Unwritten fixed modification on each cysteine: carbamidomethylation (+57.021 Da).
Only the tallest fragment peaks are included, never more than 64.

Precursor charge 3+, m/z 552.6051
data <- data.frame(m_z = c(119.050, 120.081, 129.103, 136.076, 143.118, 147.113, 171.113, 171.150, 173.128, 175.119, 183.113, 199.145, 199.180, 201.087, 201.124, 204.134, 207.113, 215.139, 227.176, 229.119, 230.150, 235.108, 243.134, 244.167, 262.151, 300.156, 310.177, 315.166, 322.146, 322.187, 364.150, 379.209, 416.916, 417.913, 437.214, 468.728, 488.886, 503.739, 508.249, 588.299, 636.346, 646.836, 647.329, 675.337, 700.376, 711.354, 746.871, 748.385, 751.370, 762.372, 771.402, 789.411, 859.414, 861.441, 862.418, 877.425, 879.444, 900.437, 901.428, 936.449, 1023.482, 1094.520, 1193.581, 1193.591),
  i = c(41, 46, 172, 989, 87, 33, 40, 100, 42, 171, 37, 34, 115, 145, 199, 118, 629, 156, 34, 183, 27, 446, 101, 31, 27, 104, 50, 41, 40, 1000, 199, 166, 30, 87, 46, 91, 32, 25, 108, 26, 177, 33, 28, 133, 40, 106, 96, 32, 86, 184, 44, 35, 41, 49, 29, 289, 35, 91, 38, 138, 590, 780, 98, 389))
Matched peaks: [(175.119, "y1 +R"), (379.209, "y3 +FG"), (508.249, "y4 +E"), (636.346, "y5 +K"), (751.370, "y6 +D"), (879.444, "y7 +Q"), (936.449, "y8 +G"), (468.728, "y8++"), (1023.482, "y9 +S"), (1094.520, "y10 +A"), (1193.591, "y11 +V"), (646.836, "y12++ +V"), (711.354, "y13++ +E"), (746.871, "y14++ +A"), (235.108, "b2 +YA"), (364.150, "b3 +E"), (503.739, "y9-NH3++"), (588.299, "y11-H2O++"), (207.113, "a2"), (143.118, "internal VA-CO"), (171.113, "internal VA"), (171.150, "internal VV-CO"), (199.145, "internal VV"), (201.087, "internal AE"), (201.124, "internal EV-CO"), (229.119, "internal EV"), (300.156, "internal AEV"), (315.166, "internal VASG"), (120.081, "Imm-F"), (136.076, "Imm-Y")]
Hits:
1. YAEVVASGQDKEFGR [0.99]
Molecular formula: C72H110N20O25 | Theoretical neutral mass: 1654.7951 Da | Bond coverage: 13 of 14 | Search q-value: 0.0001 | Protein: Fumarate reductase (BJF96_g720, A0A2J8E302) | Species: Verticillium dahliae | Neutral mass: 1654.793 Da

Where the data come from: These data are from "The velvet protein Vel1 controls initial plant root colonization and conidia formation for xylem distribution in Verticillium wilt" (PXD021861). Species of origin: Verticillium dahliae JR2. Recorded for this sample: strain: JR2; material: mycelium; medium: potato dextrose medium; time: 72 h growth; extract: GFP-Trap affinity pull-down. Digestion protease: trypsin. Data were collected on Q Exactive HF. Multiply charged fragments may be listed at their singly charged m/z, since the data were charge-deconvoluted.